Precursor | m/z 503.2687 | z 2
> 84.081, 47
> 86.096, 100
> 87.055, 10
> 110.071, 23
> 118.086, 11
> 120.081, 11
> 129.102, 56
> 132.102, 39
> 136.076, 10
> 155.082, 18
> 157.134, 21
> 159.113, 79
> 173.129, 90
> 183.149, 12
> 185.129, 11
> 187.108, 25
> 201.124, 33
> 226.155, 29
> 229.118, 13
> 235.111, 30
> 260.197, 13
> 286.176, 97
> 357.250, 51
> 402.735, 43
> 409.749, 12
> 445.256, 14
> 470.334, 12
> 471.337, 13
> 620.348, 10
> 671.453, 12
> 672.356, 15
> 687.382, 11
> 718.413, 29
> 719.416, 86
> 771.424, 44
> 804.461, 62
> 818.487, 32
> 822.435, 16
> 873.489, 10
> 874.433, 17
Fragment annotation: 84.08 immonium K-NH3, 86.10 immonium L/I, 132.10 y1, 235.11 y2, 672.36 b6, 771.42 b7, 874.43 b8
Peptide: KVTDDLVCL
Assignment confidence: fairly high
Other candidates: none in contention
Mods: none | Elemental formula: C43H76N10O15S | Error: +1.6 ppm | Backbone bonds with an ion: 3 of 8 | Observed mass: 1004.523 Da

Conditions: Taxonomy: Homo sapiens. Recorded for this sample: run type: fraction series; strain: SK-N-MC expressing HLA-A*02:01; material: cells; health: Ewing sarcoma; treatment: interferon gamma; dose: 100 IU/mL; time: 24 h; extract: HLA class I peptides (bb7.2 immunoprecipitation); fraction: 3. No protease was added before measurement. Mass spectrometer: Orbitrap Fusion. Fragmentation method: HCD.